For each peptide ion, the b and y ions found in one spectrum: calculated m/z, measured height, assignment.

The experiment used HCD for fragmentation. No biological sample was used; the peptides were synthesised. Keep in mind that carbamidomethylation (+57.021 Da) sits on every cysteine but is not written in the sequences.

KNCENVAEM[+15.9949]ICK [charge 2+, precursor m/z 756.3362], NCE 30
147.113=24 = y1
243.145=13 = b2
307.143=100 = y2
403.176=4 = b3
420.228=29 = y3
532.218=13 = b4
546.726=16 = b9²⁺
567.263=21 = y4
603.268=3 = b10²⁺
635.267=3 = y10²⁺
646.261=5 = b5
692.289=12 = y11²⁺
696.305=28 = y5
745.330=30 = b6
767.343=50 = y6
816.367=21 = b7
866.411=15 = y7
945.409=27 = b8
980.454=26 = y8
1092.445=22 = b9
1109.497=17 = y9
1205.529=45 = b10
1269.527=29 = y10
1365.560=5 = b11
1383.570=37 = y11

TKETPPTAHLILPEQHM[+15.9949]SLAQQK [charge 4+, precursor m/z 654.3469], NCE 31
147.113=9 = y1
230.150=38 = b2
275.171=7 = y2
359.193=21 = b3
403.230=2 = y3
460.240=11 = b4
474.267=8 = y4
479.742=13 = y8²⁺
482.248=17 = b9²⁺
538.790=15 = b10²⁺
543.772=9 = y9²⁺
587.351=7 = y5
595.332=11 = b11²⁺
596.986=6 = y15³⁺
608.293=2 = y10²⁺
651.874=10 = b12²⁺
654.346=30 = b6
654.347=30 = y17³⁺
656.819=54 = y11²⁺
674.383=18 = y6
676.679=2 = b18³⁺
686.698=11 = y18³⁺
713.361=30 = y12²⁺
714.373=6 = b19³⁺
719.049=100 = y19³⁺
738.053=2 = b20³⁺
752.732=23 = y20³⁺
764.922=5 = b14²⁺
769.903=14 = y13²⁺
795.746=12 = y21³⁺
821.419=16 = y7
826.430=19 = b8
826.445=19 = y14²⁺
828.951=2 = b15²⁺
894.975=7 = y15²⁺
930.493=3 = y16²⁺
958.477=8 = y8
963.489=6 = b9
1029.544=11 = y18²⁺
1078.070=10 = y19²⁺
1302.742=2 = b12
1312.631=13 = y11
1425.715=2 = y12

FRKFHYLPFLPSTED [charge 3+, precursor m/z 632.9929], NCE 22
134.045=11 = y1
263.087=8 = y2
364.135=3 = y3
496.777=5 = b7²⁺
548.220=20 = y5
618.837=9 = b9²⁺
675.380=100 = b10²⁺
723.906=7 = b11²⁺
767.422=21 = b12²⁺
817.946=22 = b13²⁺
882.467=16 = b14²⁺

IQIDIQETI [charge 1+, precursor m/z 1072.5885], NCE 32
233.150=5 = y2
242.150=100 = b2
355.234=14 = b3
470.261=79 = b4
490.251=7 = y4
583.345=15 = b5
711.404=6 = b6
840.446=6 = b7

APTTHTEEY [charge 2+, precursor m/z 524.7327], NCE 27
169.097=17 = b2
182.081=53 = y1
270.145=3 = b3
311.124=11 = y2
369.674=5 = b7²⁺
371.193=1 = b4
434.196=29 = b8²⁺
440.166=1 = y3
440.688=2 = y7²⁺
489.214=100 = y8²⁺
508.251=7 = b5
541.214=3 = y4
609.299=5 = b6
678.273=5 = y5
738.342=25 = b7
779.321=8 = y6
867.384=51 = b8
880.368=39 = y7
977.421=13 = y8

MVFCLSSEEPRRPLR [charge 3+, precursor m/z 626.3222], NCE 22
175.119=2 = y1
231.116=29 = b2
271.182=1 = y4²⁺
378.185=5 = b3
385.256=1 = y3
397.759=11 = y6²⁺
462.280=4 = y7²⁺
526.802=3 = y8²⁺
538.215=2 = b4
570.318=4 = y9²⁺
613.834=23 = y10²⁺
651.299=1 = b5
670.376=21 = y11²⁺
738.331=1 = b6
750.391=30 = y12²⁺
823.925=100 = y13²⁺
851.924=1 = b14²⁺
873.459=11 = y14²⁺

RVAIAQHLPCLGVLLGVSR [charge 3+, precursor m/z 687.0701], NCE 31
175.119=10 = y1
256.171=2 = b5²⁺
320.200=2 = b6²⁺
388.730=100 = b7²⁺
418.241=9 = y4
440.298=2 = b4
445.272=48 = b8²⁺
493.798=2 = b9²⁺
511.335=4 = b5
531.325=7 = y5
537.310=5 = y10²⁺
573.814=7 = b10²⁺
585.837=59 = y11²⁺
630.356=6 = b11²⁺
639.394=49 = b6
642.379=10 = y12²⁺
644.409=12 = y6
658.866=11 = b12²⁺
708.401=7 = b13²⁺
710.908=3 = y13²⁺
743.477=4 = y7
764.943=3 = b14²⁺
776.453=25 = b7
800.499=26 = y8
889.537=41 = b8
913.583=12 = y9
1073.614=8 = y10
1170.666=82 = y11
1283.750=3 = y12

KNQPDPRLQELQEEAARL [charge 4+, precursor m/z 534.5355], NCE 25
132.102=5 = y1
215.642=4 = y4²⁺
280.164=1 = y5²⁺
288.203=6 = y2
292.145=4 = b5²⁺
344.685=4 = y6²⁺
359.240=19 = y3
359.865=1 = b9³⁺
371.204=4 = b3
402.879=5 = b10³⁺
408.714=6 = y7²⁺
430.277=49 = y4
440.574=5 = b11³⁺
465.256=2 = y8²⁺
475.264=4 = b8²⁺
483.260=5 = b12³⁺
518.286=7 = y13³⁺
526.274=13 = b13³⁺
539.294=17 = b9²⁺
559.320=39 = y5
583.283=47 = b5
603.815=100 = b10²⁺
650.349=2 = y11²⁺
660.357=94 = b11²⁺
688.362=65 = y6
724.386=52 = b12²⁺
788.908=25 = b13²⁺
816.421=11 = y7
853.429=7 = b14²⁺

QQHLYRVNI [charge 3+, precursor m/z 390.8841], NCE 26
132.102=62 = y1
257.124=10 = b2
457.764=27 = y7²⁺
463.254=19 = b7²⁺
501.314=24 = y4
520.275=16 = b8²⁺
664.378=100 = y5
777.462=46 = y6

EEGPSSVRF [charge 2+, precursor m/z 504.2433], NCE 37
166.086=4 = y1
259.092=8 = b2
316.114=1 = b3
322.187=17 = y2
346.690=30 = y6²⁺
375.201=2 = y7²⁺
421.256=23 = y3
508.288=56 = y4
595.320=100 = y5
692.373=34 = y6
749.394=85 = y7
842.400=1 = b8
878.437=4 = y8

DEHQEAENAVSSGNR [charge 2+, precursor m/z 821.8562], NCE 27
175.119=4 = y1
245.077=1 = b2
289.162=2 = y2
346.183=6 = y3
382.136=42 = b3
433.215=10 = y4
510.194=33 = b4
520.247=34 = y5
619.316=13 = y6
631.292=3 = y12²⁺
639.237=29 = b5
690.353=11 = y7
699.821=100 = y13²⁺
710.274=15 = b6
764.343=20 = y14²⁺
804.396=25 = y8
839.317=12 = b7
933.438=21 = y9
953.360=6 = b8
1004.476=34 = y10
1024.397=9 = b9
1123.465=11 = b10
1133.518=35 = y11
1210.497=1 = b11
1261.577=24 = y12

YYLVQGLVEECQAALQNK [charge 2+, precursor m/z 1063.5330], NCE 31
147.113=4 = y1
261.156=14 = y2
327.134=100 = b2
389.214=11 = y3
440.218=56 = b3
502.298=26 = y4
539.286=9 = b4
573.336=20 = y5
644.373=15 = y6
667.345=2 = b5
724.366=5 = b6
772.431=6 = y7
794.393=2 = y14²⁺
837.451=5 = b7
932.462=13 = y8
936.519=3 = b8
1061.504=15 = y9
1190.547=32 = y10
1289.615=30 = y11
1402.699=9 = y12
1459.721=37 = y13
1553.730=3 = b13
1587.780=16 = y14
1686.848=5 = y15

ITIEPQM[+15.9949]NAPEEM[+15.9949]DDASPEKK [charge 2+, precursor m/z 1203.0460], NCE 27
215.139=5 = b2
275.208=6 = y2
328.223=2 = b3
457.266=10 = b4
501.303=19 = y4
588.335=6 = y5
659.372=12 = y6
682.377=2 = b6
774.399=7 = y7
829.412=2 = b7
862.361=2 = y15²⁺
889.426=2 = y8
974.917=100 = y17²⁺
1014.492=14 = b9
1036.462=3 = y9
1039.438=13 = y18²⁺
1095.980=7 = y19²⁺
1146.504=2 = y20²⁺
1165.504=3 = y10
1240.588=1 = b11
1369.630=1 = b12
1391.599=29 = y12
1462.637=5 = y13
1516.666=1 = b13
1576.680=5 = y14
1631.693=1 = b14
1723.715=2 = y15
1746.720=2 = b15
1817.757=1 = b16
1904.789=2 = b17
1948.826=6 = y17